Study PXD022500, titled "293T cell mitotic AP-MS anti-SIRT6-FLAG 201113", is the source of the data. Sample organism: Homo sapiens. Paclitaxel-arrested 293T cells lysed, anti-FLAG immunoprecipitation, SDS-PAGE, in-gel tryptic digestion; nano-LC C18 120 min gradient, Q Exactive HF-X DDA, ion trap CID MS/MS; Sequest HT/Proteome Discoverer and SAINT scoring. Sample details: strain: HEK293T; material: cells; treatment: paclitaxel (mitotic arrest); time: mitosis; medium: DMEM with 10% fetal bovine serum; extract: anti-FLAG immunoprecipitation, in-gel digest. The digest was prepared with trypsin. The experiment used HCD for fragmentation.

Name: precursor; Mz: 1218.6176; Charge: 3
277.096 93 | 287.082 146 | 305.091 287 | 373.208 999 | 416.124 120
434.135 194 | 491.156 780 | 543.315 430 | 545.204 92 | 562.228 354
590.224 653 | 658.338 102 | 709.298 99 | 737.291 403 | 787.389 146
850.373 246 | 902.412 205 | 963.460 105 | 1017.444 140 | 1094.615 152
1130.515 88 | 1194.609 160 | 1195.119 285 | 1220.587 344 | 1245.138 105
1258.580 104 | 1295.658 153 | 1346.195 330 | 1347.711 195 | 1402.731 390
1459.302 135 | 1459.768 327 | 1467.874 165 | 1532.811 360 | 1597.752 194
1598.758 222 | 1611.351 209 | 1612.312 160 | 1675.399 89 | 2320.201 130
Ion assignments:
- y3, 373.208
- y5, 543.315
- y6, 658.338
- y7, 787.389
- y8, 902.412
- y9, 1017.444
- y10, 1130.515
- y11, 1258.580
- y14, 1597.752
- y21^2, 1194.609
- y22^2, 1245.138
- y23^2, 1295.658
- y24^2, 1346.195
- y25^2, 1402.731
- y27^2, 1532.811
- y30^2, 1675.399
- b2, 305.091
- b3, 434.135
- b4, 491.156
- b5, 590.224
- b6, 737.291
- b7, 850.373
- b8, 963.460
- b2-H2O, 287.082
- b3-H2O, 416.124
- a2, 277.096
- a5, 562.228
- a6, 709.298
- y21^2 iso1, 1195.119
- y14 iso1, 1598.758
ID: (+57.02)-C(+57.02)SEGVFLLTTTPRPVIVEPLEQLDDEDGLPEK - moderate, 75%